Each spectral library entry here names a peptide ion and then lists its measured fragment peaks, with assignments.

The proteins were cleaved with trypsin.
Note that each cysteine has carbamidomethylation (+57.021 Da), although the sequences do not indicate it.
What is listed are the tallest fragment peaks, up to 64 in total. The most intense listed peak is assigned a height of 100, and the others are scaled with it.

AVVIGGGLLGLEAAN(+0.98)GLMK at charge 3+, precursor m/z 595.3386
102.055	16	imm E
110.072	35	?
120.081	100	?
126.055	14	?
129.102	49	y1-18
130.086	27	y1-17
136.076	36	?
143.118	82	a2
147.113	51	y1
154.050	14	?
159.091	11	?
171.077	17	?
171.113	89	b2
173.128	12	?
175.119	13	?
183.113	10	?
183.149	12	?
185.165	28	?
189.087	49	?
199.180	52	int(LL-28)
201.123	14	?
214.968	24	?
215.139	15	int(LE-28)
217.082	27	?
225.160	17	?
227.175	20	int(LL)
228.134	12	int(IGG)
233.165	18	?
240.134	10	?
243.133	12	int(LE)
249.123	10	?
257.161	18	?
258.144	11	?
261.159	11	?
270.181	54	b3
278.153	43	y2
285.156	28	int(IGGG)
286.139	13	int(N(+0.98)GL)
300.155	11	int(GLE)
353.218	14	?
358.208	10	?
370.245	18	?
398.240	22	?
448.258	36	y4
455.263	15	?
554.329	20	b7
563.285	70	y5
568.344	13	?
605.291	14	?
634.323	54	y6
667.414	22	b8
673.313	10	?
705.359	68	y7
778.883	11	?
816.393	13	y8-18
834.401	44	y8
837.516	10	b10
883.457	16	?
884.459	16	?
947.484	12	y9
1004.505	36	y10
1071.515	10	?
1072.523	16	?
1117.591	10	y11
Reliability: confident

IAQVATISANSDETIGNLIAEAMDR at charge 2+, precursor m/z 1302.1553
101.071	16	imm Q
136.075	10	?
175.119	42	y1
185.128	17	b2
200.103	15	int(AQ)
227.175	13	int(LI)
228.134	10	int(QV)
249.090	16	?
254.149	17	?
268.165	14	?
290.145	13	y2
299.171	32	int(AQV)
313.186	85	b3
325.186	10	?
362.173	15	?
365.181	10	?
367.233	26	?
370.209	23	int(AQVA)
381.248	10	?
382.208	13	?
384.259	13	a4
412.254	29	b4
421.185	27	y3
438.271	13	?
453.245	23	?
478.266	10	?
483.292	19	b5
492.222	51	y4
495.291	16	?
498.254	9	?
549.302	12	?
552.313	13	?
566.328	74	b6-18
572.273	11	?
584.340	27	b6
590.284	22	?
608.377	15	?
621.264	34	y5
662.384	11	?
679.412	41	b7-18
685.359	10	?
692.301	93	y6
697.425	10	b7
766.438	9	b8-18
805.386	33	y7
918.470	21	y8
1002.495	11	?
1032.513	19	y9
1089.533	100	y10
1202.619	26	y11
1215.554	9	?
1343.665	11	?
1378.743	14	?
1432.712	28	y13
1456.756	10	?
1547.732	18	y14
1634.766	22	y15
1643.870	14	?
1748.808	30	y16
1819.849	24	y17
1889.851	11	y18-17
1902.977	53	?
1906.878	66	y18
2019.950	12	y19
Reliability: confident

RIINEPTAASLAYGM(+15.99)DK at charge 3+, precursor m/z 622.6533
102.055	11	imm E
110.071	17	?
120.081	44	?
129.102	36	y1-18
130.086	17	y1-17
136.075	41	imm Y
147.113	28	y1
171.113	12	?
171.149	68	?
173.128	22	int(SL-28)
175.119	20	?
181.097	20	?
199.144	42	?
199.180	17	int(II-28)
201.123	17	int(SL)
212.103	13	?
227.175	10	int(II)
233.128	14	?
260.196	19	?
262.139	14	y2
322.187	17	?
362.170	16	?
363.173	23	?
376.151	10	?
383.275	11	b3
402.197	21	y4-64
403.729	30	b7-18(2+)
412.734	13	b7(2+)
425.249	22	?
439.247	27	b8-18(2+)
466.196	38	y4
483.771	10	b9(2+)
497.318	21	b4
509.277	11	?
518.282	12	b10-18(2+)
565.259	32	y5-64
598.366	17	a5
626.360	100	b5
629.258	56	y5
636.297	44	y6-64
684.427	25	?
685.431	32	?
700.295	72	y6
739.332	11	?
749.381	15	y7-64
786.333	12	?
796.464	12	a7
806.450	39	b7-18
813.378	13	y7
813.468	11	?
814.472	13	?
824.461	28	b7
836.411	18	y8-64
867.507	12	a8
895.496	26	b8
900.411	26	y8
966.532	13	b9
971.448	15	y9
974.502	15	?
985.391	14	?
1035.557	44	b10-18
1044.543	12	?
1045.540	59	?
1053.566	21	b10
Reliability: confident